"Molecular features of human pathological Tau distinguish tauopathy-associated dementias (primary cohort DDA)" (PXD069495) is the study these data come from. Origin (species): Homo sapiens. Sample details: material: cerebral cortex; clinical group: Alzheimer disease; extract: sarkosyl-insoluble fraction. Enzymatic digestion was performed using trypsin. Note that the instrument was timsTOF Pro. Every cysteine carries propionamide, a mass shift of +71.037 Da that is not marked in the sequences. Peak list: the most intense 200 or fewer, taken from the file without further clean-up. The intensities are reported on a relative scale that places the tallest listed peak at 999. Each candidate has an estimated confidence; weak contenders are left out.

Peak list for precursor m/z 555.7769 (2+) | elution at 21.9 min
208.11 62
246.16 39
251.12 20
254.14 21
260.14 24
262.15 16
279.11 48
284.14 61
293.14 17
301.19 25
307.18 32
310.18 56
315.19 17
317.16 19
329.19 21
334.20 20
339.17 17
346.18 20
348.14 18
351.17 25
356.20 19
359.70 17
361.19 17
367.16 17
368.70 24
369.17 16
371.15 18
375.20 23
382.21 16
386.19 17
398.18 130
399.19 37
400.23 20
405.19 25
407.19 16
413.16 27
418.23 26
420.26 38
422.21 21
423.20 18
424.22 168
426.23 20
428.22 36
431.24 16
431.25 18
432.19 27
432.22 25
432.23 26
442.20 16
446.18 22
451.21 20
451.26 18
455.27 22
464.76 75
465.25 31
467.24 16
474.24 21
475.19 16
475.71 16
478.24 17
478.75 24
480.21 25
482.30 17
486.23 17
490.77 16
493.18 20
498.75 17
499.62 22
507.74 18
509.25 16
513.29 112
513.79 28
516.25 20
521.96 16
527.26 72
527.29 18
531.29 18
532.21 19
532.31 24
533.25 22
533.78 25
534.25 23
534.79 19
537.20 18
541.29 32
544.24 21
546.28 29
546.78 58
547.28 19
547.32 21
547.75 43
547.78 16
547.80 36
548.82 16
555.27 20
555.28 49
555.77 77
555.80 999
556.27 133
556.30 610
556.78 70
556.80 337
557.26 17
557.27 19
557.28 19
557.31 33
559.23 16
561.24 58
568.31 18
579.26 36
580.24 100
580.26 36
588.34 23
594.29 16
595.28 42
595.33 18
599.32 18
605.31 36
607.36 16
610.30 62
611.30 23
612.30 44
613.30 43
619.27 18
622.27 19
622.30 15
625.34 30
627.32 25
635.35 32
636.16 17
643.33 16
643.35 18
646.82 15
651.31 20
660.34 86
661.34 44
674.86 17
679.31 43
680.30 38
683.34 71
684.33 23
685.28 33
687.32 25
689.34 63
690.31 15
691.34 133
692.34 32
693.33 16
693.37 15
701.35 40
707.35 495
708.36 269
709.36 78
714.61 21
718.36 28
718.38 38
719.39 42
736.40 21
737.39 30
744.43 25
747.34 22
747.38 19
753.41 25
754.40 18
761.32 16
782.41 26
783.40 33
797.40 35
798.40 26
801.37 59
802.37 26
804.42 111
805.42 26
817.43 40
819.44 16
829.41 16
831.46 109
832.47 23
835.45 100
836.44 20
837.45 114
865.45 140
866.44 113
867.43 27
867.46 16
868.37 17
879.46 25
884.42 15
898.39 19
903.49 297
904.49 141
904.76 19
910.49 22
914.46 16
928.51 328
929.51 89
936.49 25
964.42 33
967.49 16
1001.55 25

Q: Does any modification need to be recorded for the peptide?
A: None.

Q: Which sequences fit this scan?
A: GSMKPWNYK - 99%

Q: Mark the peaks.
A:
* 293.14 = y2-NH3
* 310.18 = y2
* 386.19 = b4-H2O
* 398.18 = int(PWN)
* 407.19 = y3-NH3
* 418.23 = y6++
* 424.22 = y3
* 527.26 = y8++
* 546.78 = parent-H2O++
* 547.28 = parent-H2O++ isotope
* 547.78 = parent-H2O++ 2nd isotope
* 555.77 = parent++
* 561.24 = int(PWNY)
* 610.30 = y4
* 611.30 = y4 isotope
* 687.32 = b6
* 690.31 = y5-NH3
* 707.35 = y5
* 708.36 = y5 isotope
* 709.36 = y5 2nd isotope
* 801.37 = b7
* 802.37 = b7 isotope
* 835.45 = y6
* 964.42 = b8

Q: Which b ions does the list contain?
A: b6, b7 and b8.

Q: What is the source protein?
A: Glycogenin-2 (GYG2, O15488), residues 248 to 256.

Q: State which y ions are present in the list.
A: y2, y3, y4, y5, y6 and y8.